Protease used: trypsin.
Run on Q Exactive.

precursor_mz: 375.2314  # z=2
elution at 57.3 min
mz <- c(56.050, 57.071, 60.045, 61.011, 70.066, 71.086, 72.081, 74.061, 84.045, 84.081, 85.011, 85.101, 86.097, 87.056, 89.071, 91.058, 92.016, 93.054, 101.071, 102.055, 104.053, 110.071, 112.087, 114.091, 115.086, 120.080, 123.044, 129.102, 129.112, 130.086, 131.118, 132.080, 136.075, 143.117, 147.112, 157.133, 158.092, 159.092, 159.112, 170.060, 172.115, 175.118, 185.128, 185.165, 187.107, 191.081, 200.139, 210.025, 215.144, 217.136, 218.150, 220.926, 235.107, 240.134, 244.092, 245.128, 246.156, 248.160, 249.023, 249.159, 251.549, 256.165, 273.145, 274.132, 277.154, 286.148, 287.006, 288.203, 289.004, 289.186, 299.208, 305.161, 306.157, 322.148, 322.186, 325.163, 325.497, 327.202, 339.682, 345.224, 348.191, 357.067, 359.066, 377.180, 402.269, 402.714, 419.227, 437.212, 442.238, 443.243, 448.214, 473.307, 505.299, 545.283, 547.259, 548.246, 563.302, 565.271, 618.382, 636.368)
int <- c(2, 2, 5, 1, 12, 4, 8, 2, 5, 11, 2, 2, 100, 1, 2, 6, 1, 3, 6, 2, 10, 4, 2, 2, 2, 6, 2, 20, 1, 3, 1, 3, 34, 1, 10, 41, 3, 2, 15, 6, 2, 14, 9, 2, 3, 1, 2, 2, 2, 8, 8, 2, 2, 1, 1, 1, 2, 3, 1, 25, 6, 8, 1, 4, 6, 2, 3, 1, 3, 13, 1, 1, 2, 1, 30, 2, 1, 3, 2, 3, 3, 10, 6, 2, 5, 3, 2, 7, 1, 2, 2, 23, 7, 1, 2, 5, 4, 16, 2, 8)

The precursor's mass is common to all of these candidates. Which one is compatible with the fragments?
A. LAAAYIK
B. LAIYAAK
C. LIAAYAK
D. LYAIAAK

D, that is, LYAIAAK.

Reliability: near certain, 98%
Assignments: Imm-L/I (86.10) | Imm-Y (136.08) | a2+ (249.16) | y5+ (473.31) | y1-H2O+ (129.10) | y3+ (289.19) | Imm-K-NH3 (84.08) | y1+ (147.11) | y6+ (636.37) | internal AIA (256.17) | y2+ (218.15) | b2+ (277.15) | y4+ (402.27) | y1-NH3+ (130.09) | b3+ (348.19) | internal AIAA (327.20) | y2-H2O+ (200.14) | internal YAIA (419.23)